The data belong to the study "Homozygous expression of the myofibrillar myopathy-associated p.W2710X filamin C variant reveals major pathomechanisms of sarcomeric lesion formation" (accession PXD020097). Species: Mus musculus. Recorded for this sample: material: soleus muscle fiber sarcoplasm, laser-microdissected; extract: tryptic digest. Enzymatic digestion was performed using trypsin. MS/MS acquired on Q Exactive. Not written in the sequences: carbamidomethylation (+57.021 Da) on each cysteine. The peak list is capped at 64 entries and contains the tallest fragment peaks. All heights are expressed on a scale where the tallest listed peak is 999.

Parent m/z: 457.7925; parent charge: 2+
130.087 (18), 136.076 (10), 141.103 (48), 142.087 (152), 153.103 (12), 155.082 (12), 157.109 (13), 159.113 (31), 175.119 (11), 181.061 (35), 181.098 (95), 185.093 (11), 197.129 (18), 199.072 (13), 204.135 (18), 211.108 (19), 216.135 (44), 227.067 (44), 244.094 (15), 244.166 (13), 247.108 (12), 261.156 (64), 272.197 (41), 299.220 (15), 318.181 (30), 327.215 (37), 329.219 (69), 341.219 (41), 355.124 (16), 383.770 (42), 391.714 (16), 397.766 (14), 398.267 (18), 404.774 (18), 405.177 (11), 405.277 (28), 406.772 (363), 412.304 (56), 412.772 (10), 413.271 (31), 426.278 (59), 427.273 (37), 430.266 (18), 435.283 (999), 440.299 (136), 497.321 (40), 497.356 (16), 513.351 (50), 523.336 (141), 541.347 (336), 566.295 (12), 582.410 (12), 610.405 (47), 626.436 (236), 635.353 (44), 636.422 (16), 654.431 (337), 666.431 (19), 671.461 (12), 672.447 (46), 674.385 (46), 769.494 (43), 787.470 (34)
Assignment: no reliable match
Neutral mass: 913.570 Da